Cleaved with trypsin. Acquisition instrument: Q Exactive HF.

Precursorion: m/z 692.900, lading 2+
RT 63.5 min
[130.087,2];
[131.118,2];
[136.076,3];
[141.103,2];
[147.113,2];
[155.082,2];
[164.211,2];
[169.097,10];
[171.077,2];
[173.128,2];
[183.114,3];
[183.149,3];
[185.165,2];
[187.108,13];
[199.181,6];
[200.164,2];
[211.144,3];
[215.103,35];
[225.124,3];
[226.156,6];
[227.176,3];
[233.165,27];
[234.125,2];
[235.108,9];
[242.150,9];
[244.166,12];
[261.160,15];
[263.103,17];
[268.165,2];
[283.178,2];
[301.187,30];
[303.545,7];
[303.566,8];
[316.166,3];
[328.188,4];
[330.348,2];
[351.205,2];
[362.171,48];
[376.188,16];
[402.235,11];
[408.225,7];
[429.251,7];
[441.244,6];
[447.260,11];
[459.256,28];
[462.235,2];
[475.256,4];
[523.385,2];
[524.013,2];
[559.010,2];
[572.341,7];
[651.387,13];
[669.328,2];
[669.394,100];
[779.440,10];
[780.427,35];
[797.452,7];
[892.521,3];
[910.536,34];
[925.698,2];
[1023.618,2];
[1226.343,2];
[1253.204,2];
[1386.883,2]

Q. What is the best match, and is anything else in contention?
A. {"VDFILQPLGTGPK": "99%"}

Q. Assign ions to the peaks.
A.
130.087 y(1)-NH3
147.113 y(1)
155.082 GP internal
183.149 PL-CO internal
187.108 a(2)
199.181 IL-CO internal
211.144 PL internal
215.103 b(2)
226.156 y(2)-H2O
227.176 IL internal
233.165 FI-CO internal
235.108 DF-CO internal
242.150 LQ internal
244.166 y(2)
261.160 FI internal
263.103 DF internal
268.165 PLG internal
283.178 y(3)-H2O
301.187 y(3)
362.171 b(3)
376.188 DFI internal
402.235 y(4)
441.244 y(5)-H2O
447.260 y(9)-NH3^2
459.256 y(5)
475.256 b(4)
572.341 y(6)
651.387 y(7)-H2O
669.394 y(7)
779.440 y(8)-H2O
780.427 y(8)-NH3
797.452 y(8)
892.521 y(9)-H2O
910.536 y(9)
1023.618 y(10)

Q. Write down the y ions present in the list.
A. y1, y2, y3, y4, y5, y6, y7, y8, y9 and y10.

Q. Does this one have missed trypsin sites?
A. Count: 0.

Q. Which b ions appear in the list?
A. b2, b3 and b4.

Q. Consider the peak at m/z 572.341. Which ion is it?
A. m/z 572.341, ion y(6), the last 6 residues (LGTGPK), charge 1+.